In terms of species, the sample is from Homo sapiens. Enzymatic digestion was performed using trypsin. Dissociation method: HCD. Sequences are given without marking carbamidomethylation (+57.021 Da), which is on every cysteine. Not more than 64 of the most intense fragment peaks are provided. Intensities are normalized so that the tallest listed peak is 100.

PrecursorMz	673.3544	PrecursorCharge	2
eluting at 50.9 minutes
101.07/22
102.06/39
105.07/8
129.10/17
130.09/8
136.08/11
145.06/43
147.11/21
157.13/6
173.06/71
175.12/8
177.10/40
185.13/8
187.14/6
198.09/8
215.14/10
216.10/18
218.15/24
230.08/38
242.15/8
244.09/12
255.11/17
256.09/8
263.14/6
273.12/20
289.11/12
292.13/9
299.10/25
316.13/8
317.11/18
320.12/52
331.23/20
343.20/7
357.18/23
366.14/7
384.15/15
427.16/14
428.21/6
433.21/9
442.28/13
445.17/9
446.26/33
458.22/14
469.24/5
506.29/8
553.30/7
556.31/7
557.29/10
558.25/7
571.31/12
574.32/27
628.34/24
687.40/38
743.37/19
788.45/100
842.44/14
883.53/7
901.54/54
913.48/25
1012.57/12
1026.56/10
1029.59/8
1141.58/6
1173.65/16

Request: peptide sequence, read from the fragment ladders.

In neutral form, the 2+ precursor at m/z 673.3544 has a mass of 1344.694 Da.

y series, reading in from the C-terminus, initial value water plus a proton (19.018):
y1 147.11: +128.09 = K
y2 218.15: +71.04 = A
y3 331.23: +113.08 = L/I
y4 446.26: +115.03 = D
y5 574.32: +128.06 = Q
y6 687.40: +113.08 = L/I
y7 788.45: +101.05 = T
y8 901.54: +113.09 = L/I
y9 1029.59: +128.05 = Q
y11 1173.65: +144.06 = maybe G + S; order not shown
From the last y ion to the intact peptide (MH+): 172.05 = maybe D + G; order not shown

The b series goes from the N-terminus, and its starting value is a proton (1.007):
b? 173.06: +172.05 = maybe D + G; order not shown
b? 230.08: +57.02 = G
b? 317.11: +87.03 = S
b? 445.17: +128.06 = Q
b? 558.25: +113.08 = L/I

These singly charged ions give only part of the sequence: (172.05 Da)GSQLTLQDLAK. L = Leu or Ile.

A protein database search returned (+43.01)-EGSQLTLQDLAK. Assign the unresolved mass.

172.05 = (+43.01)-E (calculated 172.048)
Peptide mass: 1344.689 Da (calculated).

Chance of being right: 99%
Explained peaks: 147.11 y(1), 218.15 y(2), 331.23 y(3), 446.26 y(4), 574.32 y(5), 687.40 y(6), 788.45 y(7), 901.54 y(8), 1029.59 y(9), 1173.65 y(11), 173.06 b(1), 230.08 b(2), 317.11 b(3), 445.17 b(4), 558.25 b(5), 129.10 y(1)-H2O, 130.09 y(1)-NH3, 556.31 y(5)-H2O, 557.29 y(5)-NH3, 883.53 y(8)-H2O, 1012.57 y(9)-NH3, 506.29 y(9)-H2O^2, 299.10 b(3)-H2O, 427.16 b(4)-H2O, 145.06 a(1), 289.11 a(3), 157.13 int(LA-CO), 185.13 int(LA), 187.14 int(LT-CO), 198.09 int(SQ-H2O), 215.14 int(LT), 216.10 int(SQ), 242.15 int(QL), 244.09 int(QD), 255.11 int(GSQ-H2O), 273.12 int(GSQ), 343.20 int(QLT), 357.18 int(LQD), 428.21 int(QDLA), 458.22 int(TLQD), 101.07 imm Q, 102.06 imm E